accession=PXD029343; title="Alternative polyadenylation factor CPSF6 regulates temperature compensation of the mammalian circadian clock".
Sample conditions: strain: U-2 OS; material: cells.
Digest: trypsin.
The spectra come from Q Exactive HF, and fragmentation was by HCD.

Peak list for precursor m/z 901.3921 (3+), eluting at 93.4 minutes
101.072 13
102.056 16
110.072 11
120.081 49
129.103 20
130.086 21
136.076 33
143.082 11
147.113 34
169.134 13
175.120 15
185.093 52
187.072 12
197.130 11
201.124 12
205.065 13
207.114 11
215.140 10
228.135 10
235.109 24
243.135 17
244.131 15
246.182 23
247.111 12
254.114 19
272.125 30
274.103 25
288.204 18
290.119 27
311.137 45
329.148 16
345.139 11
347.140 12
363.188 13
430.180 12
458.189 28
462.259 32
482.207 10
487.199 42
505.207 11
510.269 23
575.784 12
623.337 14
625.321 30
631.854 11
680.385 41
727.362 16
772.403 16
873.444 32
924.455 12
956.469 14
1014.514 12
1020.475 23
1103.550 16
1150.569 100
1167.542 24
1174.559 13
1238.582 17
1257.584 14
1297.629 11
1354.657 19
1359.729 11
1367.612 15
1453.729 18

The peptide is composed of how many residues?
27 residues long.

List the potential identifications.
(+42.01)-AASGESGTSGGGGSTEEAFM(+15.99)TFYSEVK [0.99]

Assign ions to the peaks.
147.113 = y1; 246.182 = y2; 462.259 = y4; 625.321 = y5; 873.444 = y7; 1020.475 = y8; 1167.542 = y9; 1238.582 = y10; 1367.612 = y11; 185.093 = b2; 272.125 = b3; 329.148 = b4; 458.189 = b5; 129.103 = y1-H2O; 130.086 = y1-NH3; 1103.550 = y9-CH4SO; 254.114 = b3-H2O; 311.137 = b4-H2O; 244.131 = a3; 187.072 = internal-GE; 274.103 = internal-SGE; 345.139 = internal-ASGE; 102.056 = imm(E); 120.081 = imm(F); 136.076 = imm(Y)

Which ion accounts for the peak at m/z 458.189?
That's b5 at m/z 458.189, in other words the first 5 residues (AASGE), charge 1+.

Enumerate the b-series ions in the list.
b2, b3, b4 and b5.